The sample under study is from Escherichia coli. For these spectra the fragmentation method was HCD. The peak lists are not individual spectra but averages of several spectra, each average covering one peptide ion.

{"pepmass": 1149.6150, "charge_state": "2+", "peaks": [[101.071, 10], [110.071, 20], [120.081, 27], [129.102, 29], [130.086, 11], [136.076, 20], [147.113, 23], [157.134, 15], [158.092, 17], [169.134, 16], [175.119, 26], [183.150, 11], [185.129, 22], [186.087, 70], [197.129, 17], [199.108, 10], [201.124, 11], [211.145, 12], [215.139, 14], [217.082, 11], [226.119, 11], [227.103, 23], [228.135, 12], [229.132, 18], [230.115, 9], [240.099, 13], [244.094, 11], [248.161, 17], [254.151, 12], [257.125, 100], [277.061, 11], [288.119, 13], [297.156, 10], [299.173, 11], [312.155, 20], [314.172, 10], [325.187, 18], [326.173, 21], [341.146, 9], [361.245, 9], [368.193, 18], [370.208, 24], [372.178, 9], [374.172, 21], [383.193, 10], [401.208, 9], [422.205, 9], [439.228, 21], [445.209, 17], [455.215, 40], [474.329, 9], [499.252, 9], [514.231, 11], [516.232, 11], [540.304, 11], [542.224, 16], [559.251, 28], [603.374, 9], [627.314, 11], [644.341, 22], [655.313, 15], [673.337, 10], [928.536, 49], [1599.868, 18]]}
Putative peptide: NAALESLPEFANLPVEELITK
Conf.: very high, 99%
PTMs: none; Share of listed intensity explained: 55%; Backbone bonds with an ion: 11 of 20; Protein match: Superoxide dismutase [Mn] (sodA, P00448); Protein's organism: Escherichia coli; Residues the ladder does not order: N1-A2, S6-L7, P8-L13, P14-E16
Labelled peaks: 120.081 Imm-F; 129.102 y1-H2O; 130.086 y1-NH3; 147.113 y1; 158.092 a2; 186.087 b2; 229.132 a3; 240.099 b3-NH3; 248.161 y2; 257.125 b3; 299.173 ANL internal; 314.172 ALE internal; 325.187 NLP internal; 326.173 PVE internal; 361.245 y3; 370.208 b4; 372.178 EEL internal; 374.172 PEF internal; 401.208 ALES internal; 445.209 PEFA internal; 455.215 PVEE internal; 474.329 y4; 499.252 b5; 559.251 PEFAN internal; 603.374 y5; 928.536 y8; 1599.868 y14